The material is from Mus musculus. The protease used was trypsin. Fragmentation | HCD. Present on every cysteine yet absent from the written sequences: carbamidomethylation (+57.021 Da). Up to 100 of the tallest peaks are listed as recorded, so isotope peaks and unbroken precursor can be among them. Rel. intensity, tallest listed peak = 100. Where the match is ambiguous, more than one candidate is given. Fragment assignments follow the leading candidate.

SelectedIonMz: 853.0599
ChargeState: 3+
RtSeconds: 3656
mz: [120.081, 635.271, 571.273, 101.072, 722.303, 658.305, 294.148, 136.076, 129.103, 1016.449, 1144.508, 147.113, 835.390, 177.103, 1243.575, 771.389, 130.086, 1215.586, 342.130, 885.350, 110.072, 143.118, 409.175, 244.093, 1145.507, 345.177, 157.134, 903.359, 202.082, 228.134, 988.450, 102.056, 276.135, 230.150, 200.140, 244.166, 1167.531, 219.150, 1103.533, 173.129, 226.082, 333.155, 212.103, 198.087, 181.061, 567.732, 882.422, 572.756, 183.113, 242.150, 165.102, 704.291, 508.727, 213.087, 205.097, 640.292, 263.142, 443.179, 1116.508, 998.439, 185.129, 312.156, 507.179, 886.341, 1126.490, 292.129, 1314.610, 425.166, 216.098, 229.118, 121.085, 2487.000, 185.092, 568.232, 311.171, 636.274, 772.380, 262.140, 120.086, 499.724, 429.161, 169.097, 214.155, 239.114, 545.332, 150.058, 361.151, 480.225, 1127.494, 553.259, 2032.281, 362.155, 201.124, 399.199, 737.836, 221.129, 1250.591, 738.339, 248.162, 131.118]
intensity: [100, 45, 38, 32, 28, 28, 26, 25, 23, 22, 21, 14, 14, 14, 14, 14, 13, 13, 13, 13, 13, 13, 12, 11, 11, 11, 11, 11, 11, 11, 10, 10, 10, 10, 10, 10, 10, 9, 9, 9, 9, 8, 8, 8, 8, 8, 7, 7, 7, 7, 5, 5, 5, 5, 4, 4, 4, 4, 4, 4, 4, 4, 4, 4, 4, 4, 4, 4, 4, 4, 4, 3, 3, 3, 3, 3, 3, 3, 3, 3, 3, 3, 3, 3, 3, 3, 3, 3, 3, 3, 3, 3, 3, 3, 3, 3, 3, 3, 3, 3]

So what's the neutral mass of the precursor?
2556.158 Da, the result of (m/z minus 1.00728) times 3.

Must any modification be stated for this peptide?
Yes. The peptide carries the following: oxidation on M20.

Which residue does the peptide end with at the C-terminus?
Lysine [K].

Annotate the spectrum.
147.113,y1 +K
294.148,y2 +M[+15.9949]
409.175,y3 +D
635.271,y5 +PE
722.303,y6 +S
835.390,y7 +L
1167.531,y10 +GFQ
1314.610,y11 +F
244.093,b2 +EN
903.359,b7
1016.449,b8 +L
508.727,b8²⁺
1144.508,b9 +Q
572.756,b9²⁺
1243.575,b10 +V
129.103,y1-H2O
130.086,y1-NH3
230.150,y2-CH4SO
345.177,y3-CH4SO
571.273,y5-CH4SO
658.305,y6-CH4SO
704.291,y6-H2O
771.389,y7-CH4SO
1103.533,y10-CH4SO
226.082,b2-H2O
885.350,b7-H2O
886.341,b7-NH3
443.179,b7-H2O²⁺
998.439,b8-H2O
499.724,b8-H2O²⁺
1126.490,b9-H2O
102.056,a1
216.098,a2
988.450,a8
1116.508,a9
1215.586,a10
173.129,internal LS-CO
177.103,internal FG-CO
183.113,internal LS-H2O
185.092,internal SP
200.140,internal NL-CO
201.124,internal LS
205.097,internal FG
214.155,internal LQ-CO
228.134,internal NL
242.150,internal LQ
276.135,internal FQ
333.155,internal GFQ
342.130,internal PED
429.161,internal SPED
480.225,internal FGFQ
101.072,imm(Q)
120.081,imm(F)
121.085,imm(F)+i
636.274,y5+i
1127.494,b9-H2O+i
1145.507,b9+i

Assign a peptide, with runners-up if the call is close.
ENEMRENLQVFGFQLSPEDM[+15.9949]K
Posterior probability: 0.99

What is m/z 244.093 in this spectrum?
What appears at m/z 244.093 is b2, namely the first 2 residues (EN), charge 1+.

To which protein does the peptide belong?
Aldo-keto reductase family 1 member C13 (Akr1c13, Q8VC28), residues 274 to 294.

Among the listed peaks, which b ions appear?
b2, b7, b8, b9 and b10.

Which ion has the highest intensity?
The ion imm(F) gives the peak at m/z 120.081; it corresponds to the immonium ion of phenylalanine.